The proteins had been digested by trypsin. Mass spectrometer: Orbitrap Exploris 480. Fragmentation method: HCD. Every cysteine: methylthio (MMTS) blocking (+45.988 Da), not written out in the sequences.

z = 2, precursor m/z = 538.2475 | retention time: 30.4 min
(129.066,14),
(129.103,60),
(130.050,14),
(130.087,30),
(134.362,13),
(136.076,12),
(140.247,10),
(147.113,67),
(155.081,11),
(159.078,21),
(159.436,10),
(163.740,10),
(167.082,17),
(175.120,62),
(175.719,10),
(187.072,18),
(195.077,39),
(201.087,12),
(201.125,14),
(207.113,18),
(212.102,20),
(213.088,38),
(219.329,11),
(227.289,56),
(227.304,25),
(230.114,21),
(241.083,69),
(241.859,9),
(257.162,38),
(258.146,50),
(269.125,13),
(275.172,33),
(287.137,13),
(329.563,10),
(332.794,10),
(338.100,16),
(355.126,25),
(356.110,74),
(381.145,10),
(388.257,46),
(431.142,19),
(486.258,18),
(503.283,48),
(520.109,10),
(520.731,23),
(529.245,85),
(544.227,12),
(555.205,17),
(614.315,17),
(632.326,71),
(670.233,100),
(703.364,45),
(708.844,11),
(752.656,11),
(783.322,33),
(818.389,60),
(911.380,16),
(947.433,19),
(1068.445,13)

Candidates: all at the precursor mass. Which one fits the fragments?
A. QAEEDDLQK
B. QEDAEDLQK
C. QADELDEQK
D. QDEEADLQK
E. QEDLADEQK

Option B, QEDAEDLQK. Compare the matched b and y ions: 5 for A, 8 for B, 4 for C, 6 for D and 5 for E.

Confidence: 0.99
Matched peaks: {"y1-H2O": 129.103, "y1-NH3": 130.087, "y1": 147.113, "internal DA-CO": 159.078, "internal DA": 187.072, "internal AE": 201.087, "a2": 230.114, "b2-NH3": 241.083, "y2-H2O": 257.162, "y2-NH3": 258.146, "y2": 275.172, "b3-H2O": 355.126, "b3-NH3": 356.110, "y3": 388.257, "internal DAED": 431.142, "y4-NH3": 486.258, "y4": 503.283, "parent-H2O++": 529.245, "b5-H2O": 555.205, "y5-H2O": 614.315, "y5": 632.326, "b6-H2O": 670.233, "y6": 703.364, "b7-H2O": 783.322, "y7": 818.389, "b8-H2O": 911.380, "y8": 947.433}